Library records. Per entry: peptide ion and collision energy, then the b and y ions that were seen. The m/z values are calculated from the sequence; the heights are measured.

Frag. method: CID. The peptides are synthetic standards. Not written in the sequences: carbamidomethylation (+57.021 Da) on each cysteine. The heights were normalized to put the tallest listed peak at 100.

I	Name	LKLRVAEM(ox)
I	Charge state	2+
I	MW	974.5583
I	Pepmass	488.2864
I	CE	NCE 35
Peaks
166.053 : 14.00 = y1; 242.186 : 15.00 = b2; 295.096 : 6.00 = y2; 341.242 : 1.00 = b6(2+); 355.270 : 6.00 = b3
366.133 : 4.00 = y3; 405.763 : 16.00 = b7(2+); 431.744 : 36.01 = y7(2+); 465.201 : 8.00 = y4; 511.371 : 8.00 = b4
610.440 : 12.00 = b5; 621.302 : 18.01 = y5; 681.477 : 24.00 = b6; 734.387 : 100.00 = y6; 810.520 : 37.01 = b7
862.482 : 2.00 = y7

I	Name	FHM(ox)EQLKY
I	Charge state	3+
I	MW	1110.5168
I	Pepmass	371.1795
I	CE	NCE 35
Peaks
182.081 : 27.91 = y1; 212.134 : 2.33 = y3(2+); 216.589 : 4.65 = b3(2+); 276.163 : 4.65 = y4(2+); 281.110 : 41.87 = b4(2+)
285.135 : 25.59 = b2; 310.176 : 20.94 = y2; 345.139 : 93.02 = b5(2+); 401.681 : 6.98 = b6(2+); 414.202 : 9.30 = y6(2+)
423.260 : 100.00 = y3; 432.170 : 6.98 = b3; 482.731 : 9.30 = y7(2+); 551.319 : 11.63 = y4; 561.213 : 13.95 = b4
689.271 : 4.65 = b5; 802.355 : 11.63 = b6

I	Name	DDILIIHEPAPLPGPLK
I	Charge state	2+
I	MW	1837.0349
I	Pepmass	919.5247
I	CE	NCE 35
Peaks
344.145 : 18.01 = b3; 357.250 : 6.00 = y3; 414.271 : 4.00 = y4; 445.279 : 2.00 = y9(2+); 457.229 : 26.00 = b4
475.253 : 1.00 = b8(2+); 511.324 : 37.99 = y5; 523.779 : 5.00 = b9(2+); 559.298 : 2.00 = b10(2+); 570.313 : 27.00 = b5
578.330 : 6.00 = y11(2+); 607.824 : 2.00 = b11(2+); 624.408 : 4.00 = y6; 634.872 : 7.00 = y12(2+); 664.366 : 2.00 = b12(2+)
683.397 : 12.00 = b6; 691.414 : 9.00 = y13(2+); 712.893 : 2.00 = b13(2+); 721.461 : 14.00 = y7; 741.404 : 2.00 = b14(2+)
747.956 : 4.00 = y14(2+); 789.930 : 7.00 = b15(2+); 792.498 : 6.00 = y8; 804.498 : 46.00 = y15(2+); 820.456 : 28.00 = b7
846.472 : 5.00 = b16(2+); 862.011 : 16.00 = y16(2+); 889.551 : 100.00 = y9; 949.499 : 58.01 = b8; 1018.593 : 31.01 = y10
1046.552 : 1.00 = b9; 1117.589 : 9.00 = b10; 1155.652 : 70.02 = y11; 1214.642 : 1.00 = b11; 1268.736 : 38.99 = y12
1327.726 : 32.01 = b12; 1381.820 : 7.00 = y13; 1481.800 : 3.00 = b14; 1691.937 : 7.00 = b16

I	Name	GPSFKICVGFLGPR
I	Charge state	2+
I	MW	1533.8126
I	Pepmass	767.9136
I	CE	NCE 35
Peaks
242.114 : 2.00 = b3; 272.172 : 3.00 = y2; 329.193 : 8.00 = y3; 389.182 : 9.00 = b4; 442.277 : 7.00 = y4
509.779 : 1.00 = y9(2+); 517.277 : 13.00 = b5; 573.826 : 16.00 = y10(2+); 589.346 : 12.00 = y5; 603.821 : 3.00 = b11(2+)
630.361 : 31.01 = b6; 632.331 : 1.00 = b12(2+); 646.367 : 45.00 = y6; 647.360 : 46.00 = y11(2+); 690.876 : 6.00 = y12(2+)
739.403 : 20.00 = y13(2+); 745.436 : 31.01 = y7; 790.392 : 6.00 = b7; 889.460 : 20.00 = b8; 905.466 : 96.00 = y8
946.482 : 6.00 = b9; 1018.550 : 100.00 = y9; 1093.550 : 4.00 = b10; 1146.645 : 23.00 = y10; 1206.634 : 11.00 = b11
1263.655 : 3.00 = b12; 1293.714 : 6.00 = y11; 1380.746 : 4.00 = y12

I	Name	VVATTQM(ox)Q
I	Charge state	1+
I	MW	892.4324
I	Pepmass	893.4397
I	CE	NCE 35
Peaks
294.112 : 11.00 = y2; 422.170 : 22.00 = y3; 472.277 : 3.00 = b5; 523.218 : 37.01 = y4; 600.335 : 34.01 = b6
624.266 : 62.99 = y5; 695.303 : 100.00 = y6; 747.371 : 81.98 = b7; 794.371 : 3.00 = y7

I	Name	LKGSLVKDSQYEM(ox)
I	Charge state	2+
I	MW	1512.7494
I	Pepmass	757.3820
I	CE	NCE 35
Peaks
242.186 : 8.47 = b2; 295.096 : 10.17 = y2; 299.208 : 1.70 = b3; 386.240 : 6.78 = b4; 458.159 : 27.12 = y3
464.777 : 1.70 = b9(2+); 499.324 : 15.26 = b5; 508.224 : 5.08 = y8(2+); 528.806 : 1.70 = b10(2+); 586.218 : 5.08 = y4
598.392 : 62.70 = b6; 610.338 : 15.26 = b11(2+); 673.250 : 25.42 = y5; 674.859 : 100.00 = b12(2+); 700.840 : 32.20 = y12(2+)
726.487 : 38.99 = b7; 788.277 : 11.87 = y6; 841.514 : 33.89 = b8; 916.372 : 74.56 = y7; 928.546 : 15.26 = b9
1015.440 : 47.46 = y8; 1056.605 : 50.83 = b10; 1128.524 : 15.26 = y9; 1215.556 : 10.17 = y10; 1219.668 : 55.91 = b11
1272.578 : 91.50 = y11; 1348.711 : 33.89 = b12

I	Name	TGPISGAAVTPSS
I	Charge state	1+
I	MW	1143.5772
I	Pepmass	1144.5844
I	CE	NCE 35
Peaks
391.182 : 2.00 = y4; 456.245 : 1.00 = b5; 561.288 : 2.00 = y6; 584.304 : 5.00 = b7; 632.325 : 1.00 = y7
655.341 : 14.00 = b8; 689.346 : 2.00 = y8; 754.409 : 68.99 = b9; 776.378 : 5.00 = y9; 855.457 : 100.00 = b10
952.510 : 3.00 = b11; 986.515 : 8.00 = y11; 1039.542 : 12.00 = b12

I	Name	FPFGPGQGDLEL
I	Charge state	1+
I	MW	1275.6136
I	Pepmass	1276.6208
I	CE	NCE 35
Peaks
392.197 : 11.00 = b3; 449.218 : 2.00 = b4; 603.293 : 7.00 = b6; 674.336 : 4.00 = y6; 731.357 : 13.00 = y7
788.373 : 12.00 = b8; 828.410 : 91.02 = y8; 885.431 : 100.00 = y9; 903.400 : 71.00 = b9; 1016.484 : 21.00 = b10
1032.500 : 42.99 = y10; 1129.552 : 32.01 = y11; 1145.526 : 71.00 = b11

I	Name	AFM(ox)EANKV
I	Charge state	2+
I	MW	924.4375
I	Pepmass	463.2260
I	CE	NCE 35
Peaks
219.113 : 17.94 = b2; 246.181 : 7.69 = y2; 280.656 : 7.69 = y5(2+); 354.173 : 35.89 = y6(2+); 360.224 : 12.82 = y3
366.148 : 10.25 = b3; 404.687 : 100.00 = b7(2+); 427.707 : 25.63 = y7(2+); 431.261 : 48.71 = y4; 495.191 : 10.25 = b4
560.304 : 25.63 = y5; 566.228 : 12.82 = b5; 680.271 : 20.51 = b6; 707.339 : 53.86 = y6; 808.366 : 69.24 = b7

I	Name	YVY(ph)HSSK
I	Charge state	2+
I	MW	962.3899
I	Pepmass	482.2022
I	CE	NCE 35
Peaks
147.113 : 2.00 = y1; 234.145 : 4.00 = y2; 263.139 : 18.99 = b2; 321.177 : 5.00 = y3; 322.117 : 1.00 = b4(2+)
351.136 : 9.00 = y5(2+); 400.671 : 11.00 = y6(2+); 409.149 : 3.00 = b6(2+); 458.236 : 16.00 = y4; 506.169 : 10.00 = b3
643.228 : 6.00 = b4; 701.265 : 100.00 = y5; 730.260 : 5.00 = b5; 800.334 : 9.00 = y6; 817.292 : 5.00 = b6

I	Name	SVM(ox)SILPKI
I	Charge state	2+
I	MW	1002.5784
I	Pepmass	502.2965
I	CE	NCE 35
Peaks
187.108 : 9.00 = b2; 260.197 : 6.00 = y2; 334.143 : 7.00 = b3; 357.250 : 100.00 = y3; 409.246 : 42.99 = y7(2+)
421.175 : 3.00 = b4; 436.749 : 4.00 = b8(2+); 458.780 : 1.00 = y8(2+); 470.334 : 50.98 = y4; 534.259 : 18.99 = b5
583.418 : 5.00 = y5; 647.343 : 47.00 = b6; 670.450 : 21.00 = y6; 744.396 : 4.00 = b7; 817.485 : 41.99 = y7
872.491 : 4.00 = b8

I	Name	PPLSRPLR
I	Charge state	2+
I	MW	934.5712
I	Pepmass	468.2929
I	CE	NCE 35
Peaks
175.119 : 14.28 = y1; 371.240 : 9.52 = y6(2+); 381.237 : 4.76 = b7(2+); 385.256 : 19.04 = y3; 419.767 : 100.00 = y7(2+)
551.330 : 9.52 = b5; 761.467 : 23.80 = b7; 838.526 : 9.52 = y7

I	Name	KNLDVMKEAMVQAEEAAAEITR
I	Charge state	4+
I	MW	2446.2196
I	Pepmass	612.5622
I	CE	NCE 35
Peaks
175.119 : 4.00 = y1; 243.145 : 3.00 = b2; 259.650 : 5.00 = y4(2+); 276.167 : 22.00 = y2; 277.158 : 3.00 = b7(3+)
295.169 : 5.00 = y5(2+); 330.687 : 12.00 = y6(2+); 343.851 : 1.00 = b9(3+); 351.186 : 1.00 = b6(2+); 356.229 : 4.00 = b3
366.206 : 8.00 = y7(2+); 387.532 : 3.00 = b10(3+); 389.251 : 36.01 = y3; 415.234 : 3.00 = b7(2+); 420.554 : 3.00 = b11(3+)
430.727 : 4.00 = y8(2+); 463.241 : 8.00 = b12(3+); 471.256 : 3.00 = b4; 479.755 : 3.00 = b8(2+); 486.920 : 13.00 = b13(3+)
495.249 : 7.00 = y9(2+); 515.273 : 10.00 = b9(2+); 518.293 : 71.00 = y4; 530.767 : 46.00 = y10(2+); 570.325 : 14.00 = b5
572.948 : 62.99 = b15(3+); 580.794 : 24.00 = b10(2+); 582.961 : 6.00 = y16(3+); 589.330 : 85.01 = y5; 594.796 : 15.00 = y11(2+)
596.627 : 100.00 = b16(3+); 620.306 : 22.00 = b17(3+); 626.641 : 3.00 = y17(3+); 630.328 : 43.99 = b11(2+); 644.331 : 93.99 = y12(2+)
659.664 : 2.00 = y18(3+); 660.367 : 58.98 = y6; 686.999 : 18.99 = b19(3+); 694.357 : 52.00 = b12(2+); 698.006 : 6.00 = y19(3+)
701.365 : 8.00 = b6; 709.851 : 3.00 = y13(2+); 724.694 : 56.01 = b20(3+); 729.876 : 41.99 = b13(2+); 731.405 : 38.99 = y7
735.701 : 8.00 = y20(3+); 745.369 : 5.00 = y14(2+); 758.377 : 68.02 = b21(3+); 773.716 : 10.00 = y21(3+); 794.397 : 41.99 = b14(2+)
809.891 : 5.00 = y15(2+); 829.460 : 3.00 = b7; 858.918 : 93.02 = b15(2+); 860.447 : 45.00 = y8; 873.938 : 1.00 = y16(2+)
894.437 : 83.98 = b16(2+); 929.956 : 60.99 = b17(2+); 965.474 : 16.00 = b18(2+); 989.490 : 3.00 = y9; 1029.995 : 37.01 = b19(2+)
1060.527 : 2.00 = y10; 1086.537 : 2.00 = b20(2+)